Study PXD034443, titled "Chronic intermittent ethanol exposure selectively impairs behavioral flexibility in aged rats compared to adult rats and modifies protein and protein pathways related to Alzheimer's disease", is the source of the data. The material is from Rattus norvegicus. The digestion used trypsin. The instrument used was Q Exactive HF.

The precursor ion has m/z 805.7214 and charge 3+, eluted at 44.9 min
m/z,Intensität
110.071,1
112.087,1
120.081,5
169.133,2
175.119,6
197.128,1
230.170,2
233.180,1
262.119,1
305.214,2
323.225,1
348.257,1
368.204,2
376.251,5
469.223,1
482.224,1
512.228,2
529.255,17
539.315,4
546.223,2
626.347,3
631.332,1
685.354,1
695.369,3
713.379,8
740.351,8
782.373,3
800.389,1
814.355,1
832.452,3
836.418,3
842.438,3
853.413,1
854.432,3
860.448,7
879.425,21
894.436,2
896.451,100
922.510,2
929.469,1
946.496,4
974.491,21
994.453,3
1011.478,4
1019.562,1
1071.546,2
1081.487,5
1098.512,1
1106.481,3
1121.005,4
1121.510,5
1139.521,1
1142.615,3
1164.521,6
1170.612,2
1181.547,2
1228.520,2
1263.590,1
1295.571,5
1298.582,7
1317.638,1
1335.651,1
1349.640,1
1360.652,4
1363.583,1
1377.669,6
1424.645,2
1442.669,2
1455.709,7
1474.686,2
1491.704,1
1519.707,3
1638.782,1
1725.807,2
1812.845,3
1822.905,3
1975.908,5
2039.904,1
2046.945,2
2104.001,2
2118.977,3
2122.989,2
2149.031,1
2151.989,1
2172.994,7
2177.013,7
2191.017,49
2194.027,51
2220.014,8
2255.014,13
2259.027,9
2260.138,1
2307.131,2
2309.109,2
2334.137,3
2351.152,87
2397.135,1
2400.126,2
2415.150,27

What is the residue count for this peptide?
Residues: 18.

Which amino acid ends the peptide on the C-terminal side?
R, arginine.

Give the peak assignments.
175.119,y1 +R
529.255,y4 +PPC[Carbamidomethyl]
685.354,y5 +R
896.451,y7 +PN
1011.478,y8 +D
1098.512,y9 +S
2039.904,y17
376.251,b1 +[TMTpro]-A
539.315,b2 +Y
626.347,b3 +S
713.379,b4 +S
860.448,b5 +F
974.491,b6 +N
1071.546,b7 +P
1170.612,b8 +V
1317.638,b9 +M[Oxidation]
1519.707,b11 +SD
512.228,y4-17
782.373,y6-17
879.425,y7-17
994.453,y8-17
1081.487,y9-17
1181.547,y10-64
1228.520,y10-17
1377.669,y12-64
1424.645,y12-17
1638.782,y14-64
1725.807,y15-64
1812.845,y16-64
1975.908,y17-64
695.369,b4-18
842.438,b5-18
1455.709,b11-64
1822.905,b14-64
348.257,a1
832.452,a5
946.496,a6
1142.615,a8
1491.704,a11
2415.150,precursor
368.204,int. PNR
546.223,int. PVM[Oxidation]SD
112.087,imm(R-17)
120.081,imm(F)
305.214,cleaved tag

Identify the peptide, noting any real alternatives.
[TMTpro]-AYSSFNPVM[Oxidation]SDPNRPPC[Carbamidomethyl]R [0.99]

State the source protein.
Carboxypeptidase E (Cpe, P15087), residues 284 to 301.

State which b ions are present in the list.
b1, b2, b3, b4, b5, b6, b7, b8, b9 and b11.

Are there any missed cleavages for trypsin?
There are none.